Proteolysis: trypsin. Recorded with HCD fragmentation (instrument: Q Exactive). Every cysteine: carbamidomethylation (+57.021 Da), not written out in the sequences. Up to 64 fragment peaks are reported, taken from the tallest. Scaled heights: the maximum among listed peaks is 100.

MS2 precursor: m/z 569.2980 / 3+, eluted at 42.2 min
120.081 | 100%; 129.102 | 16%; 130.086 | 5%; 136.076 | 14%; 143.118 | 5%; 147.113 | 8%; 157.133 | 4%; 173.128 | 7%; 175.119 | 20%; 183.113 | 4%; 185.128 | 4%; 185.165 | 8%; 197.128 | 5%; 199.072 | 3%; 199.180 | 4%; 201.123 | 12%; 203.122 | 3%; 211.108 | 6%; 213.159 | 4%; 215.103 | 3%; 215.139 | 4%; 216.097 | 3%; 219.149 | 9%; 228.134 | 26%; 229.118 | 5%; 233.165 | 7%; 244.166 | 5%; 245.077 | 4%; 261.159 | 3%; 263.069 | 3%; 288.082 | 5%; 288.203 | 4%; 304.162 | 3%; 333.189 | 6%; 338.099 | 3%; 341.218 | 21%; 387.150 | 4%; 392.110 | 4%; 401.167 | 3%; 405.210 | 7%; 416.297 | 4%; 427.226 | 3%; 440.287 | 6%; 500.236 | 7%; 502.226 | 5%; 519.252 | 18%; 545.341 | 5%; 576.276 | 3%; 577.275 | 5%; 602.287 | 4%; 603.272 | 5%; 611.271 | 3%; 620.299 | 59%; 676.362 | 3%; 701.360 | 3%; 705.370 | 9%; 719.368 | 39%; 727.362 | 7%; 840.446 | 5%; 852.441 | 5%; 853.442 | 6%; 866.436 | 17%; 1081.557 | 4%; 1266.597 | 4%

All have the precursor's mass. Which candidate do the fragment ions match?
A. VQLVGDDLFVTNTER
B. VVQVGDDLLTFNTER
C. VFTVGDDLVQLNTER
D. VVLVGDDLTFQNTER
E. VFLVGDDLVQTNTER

A
Tally of matched b and y ions: 13 for A, 4 for B, 4 for C, 4 for D and 5 for E.

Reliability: very strong
Fragment assignments:
  120.08 F immonium
  173.13 internal VT-CO
  175.12 y1
  183.11 internal VT-H2O
  185.17 internal LV-CO
  201.12 internal VT
  211.11 b2-NH3
  213.16 internal LV
  216.10 internal TN
  228.13 b2
  229.12 internal DL
  233.17 internal LF-CO
  261.16 internal LF
  288.08 internal GDD
  304.16 y2
  341.22 b3
  387.15 internal VGDD
  401.17 internal GDDL
  405.21 y3
  440.29 b4
  502.23 y4-NH3
  519.25 y4
  602.29 y5-H2O
  603.27 y5-NH3
  620.30 y5
  701.36 y6-H2O
  719.37 y6
  727.36 b7
  840.45 b8
  853.44 precursor++
  866.44 y7
  1266.60 y11
Further peaks fit a co-eluting peptide: M[Oxidation]DEMVDLFCELRK, 3+, precursor 567.93. Ions: y1 147.11, b2 263.07, b3 392.11, y3 416.30, y4 545.34, y5 705.37, y6 852.44